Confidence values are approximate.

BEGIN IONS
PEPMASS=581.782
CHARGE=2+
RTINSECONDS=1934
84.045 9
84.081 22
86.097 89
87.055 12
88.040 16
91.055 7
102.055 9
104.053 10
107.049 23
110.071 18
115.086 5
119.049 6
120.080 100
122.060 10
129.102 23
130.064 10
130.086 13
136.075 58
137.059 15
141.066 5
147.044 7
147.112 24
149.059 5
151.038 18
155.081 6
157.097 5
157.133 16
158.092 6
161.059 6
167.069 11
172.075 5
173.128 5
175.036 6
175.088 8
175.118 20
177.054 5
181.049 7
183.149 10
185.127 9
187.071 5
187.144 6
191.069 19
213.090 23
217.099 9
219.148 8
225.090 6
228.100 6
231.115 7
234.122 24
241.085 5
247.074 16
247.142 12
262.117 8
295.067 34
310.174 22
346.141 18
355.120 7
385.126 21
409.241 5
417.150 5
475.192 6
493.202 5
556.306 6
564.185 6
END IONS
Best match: NFDMVFVYK
Confidence in the match: 99%
Other candidates: none
Molecular formula: C56H79N11O14S
Explained intensity: 39%
Cleavages seen: 5 of 8
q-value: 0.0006
Taxon: Saccharomyces cerevisiae
Peak identities: imm(K-NH3) (84.081); a1 (87.055); imm(D) (88.040); imm(M) (104.053); imm(F) (120.080); y1-H2O (129.102); y1-NH3 (130.086); imm(Y) (136.075); y1 (147.112); a2 (234.122); b2 (262.117); y2 (310.174); internal-DMV (346.141); y3 (409.241); y4 (556.306)

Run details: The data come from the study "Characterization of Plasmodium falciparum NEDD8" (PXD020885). Origin (species): Saccharomyces cerevisiae. Sample conditions: strain: BY4741; material: anti-HA immunoprecipitate of cell lysate; genotype: rub1 deletion expressing HA-tagged P. falciparum NEDD8; treatment: anti-HA immunoprecipitation; medium: YPD; extract: in-gel tryptic digest. Proteolysis: trypsin. The instrument was Q Exactive HF, and the fragmentation method was HCD.